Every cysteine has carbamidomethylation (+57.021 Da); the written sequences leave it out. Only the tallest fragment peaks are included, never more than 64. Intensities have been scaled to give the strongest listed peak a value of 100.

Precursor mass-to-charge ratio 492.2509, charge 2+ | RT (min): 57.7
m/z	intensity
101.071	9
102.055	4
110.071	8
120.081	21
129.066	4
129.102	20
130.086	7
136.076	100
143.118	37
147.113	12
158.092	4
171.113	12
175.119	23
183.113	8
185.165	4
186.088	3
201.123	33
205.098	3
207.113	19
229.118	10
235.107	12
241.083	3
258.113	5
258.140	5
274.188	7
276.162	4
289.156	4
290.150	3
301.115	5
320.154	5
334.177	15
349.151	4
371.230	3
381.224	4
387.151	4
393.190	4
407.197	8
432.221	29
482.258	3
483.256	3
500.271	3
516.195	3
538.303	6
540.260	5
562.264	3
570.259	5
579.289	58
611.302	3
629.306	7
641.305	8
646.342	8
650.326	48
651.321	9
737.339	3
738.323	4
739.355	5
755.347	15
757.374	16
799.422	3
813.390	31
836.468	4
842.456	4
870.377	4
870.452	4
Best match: GLYAFGAER, 99%
Modified residues: none
Calculated mass: 982.4872 Da
Precursor mass error: +0.0 ppm
Matched intensity: 61%
Bonds covered: 5 of 8
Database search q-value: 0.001
Observed mass: 982.487 Da
Ions assigned: 175.119 [y1 +R] | 432.221 [y4 +GAE] | 579.289 [y5 +F] | 290.150 [y5 2+] | 650.326 [y6 +A] | 813.390 [y7 +Y] | 407.197 [y7 2+] | 171.113 [b2 +GL] | 334.177 [b3 +Y] | 158.092 [y1-NH3] | 562.264 [y5-NH3] | 143.118 [a2] | 101.071 [int. GA-CO] | 129.066 [int. GA] | 205.098 [int. FG] | 207.113 [int. YA-CO] | 235.107 [int. YA] | 102.055 [immonium E] | 120.081 [immonium F] | 136.076 [immonium Y]

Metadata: Species listed for the study: Homo sapiens and Mus musculus. Recorded for this sample: material: pancreatic islets. Digestion: trypsin. Mass spectrometer: Q Exactive. Fragmentation method: HCD.